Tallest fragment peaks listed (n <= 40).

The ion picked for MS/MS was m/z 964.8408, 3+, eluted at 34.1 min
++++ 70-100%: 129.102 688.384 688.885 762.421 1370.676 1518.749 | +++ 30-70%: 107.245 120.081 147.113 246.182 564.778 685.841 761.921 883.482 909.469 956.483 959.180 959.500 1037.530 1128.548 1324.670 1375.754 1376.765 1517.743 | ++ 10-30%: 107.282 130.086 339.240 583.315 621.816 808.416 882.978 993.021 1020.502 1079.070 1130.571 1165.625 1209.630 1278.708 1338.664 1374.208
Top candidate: MGQALRNEIDLEFPLKQTAFNTEVK - very likely
Modifications: none | Molecular formula: C128H206N34O40S | Share of listed intensity explained: 77% | Bond coverage: 10 of 24 | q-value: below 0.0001 | Protein match: Conserved hypothetical archaeal protein (MMP1568, Q6LWY6) | Protein positions: 86-110 | Organism: Methanococcus maripaludis | Observed mass: 2891.501 Da
Fragment ions: y1 (147.11), y2 (246.18), y7 (808.42), y8 (909.47), y9 (1037.53), y10 (1165.63), y10²⁺ (583.32), y11 (1278.71), y12 (1375.75), y12²⁺ (688.38), y13²⁺ (761.92), y15²⁺ (882.98), b10 (1128.55), b10²⁺ (564.78), b12 (1370.68), b12²⁺ (685.84), b13 (1517.74), y1-H2O (129.10), y1-NH3 (130.09), y9-NH3 (1020.50), internal PLK (339.24), imm F (120.08), y12²⁺+i (688.89), y13²⁺+i (762.42), y15²⁺+i (883.48), y12+i (1376.77), b13+i (1518.75)

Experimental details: The study covers Nitratidesulfovibrio vulgaris str. Hildenborough and Methanococcus maripaludis S2. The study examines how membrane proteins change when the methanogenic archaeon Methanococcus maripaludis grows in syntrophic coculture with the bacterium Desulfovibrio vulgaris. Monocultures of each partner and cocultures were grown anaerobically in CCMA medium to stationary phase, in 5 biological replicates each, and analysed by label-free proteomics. The sample: treatment: monoculture; material: whole cells; medium: CCMA medium, anaerobic, 37 °C; time: stationary phase. Digested with trypsin. Measured on Orbitrap Exploris 480 (HCD).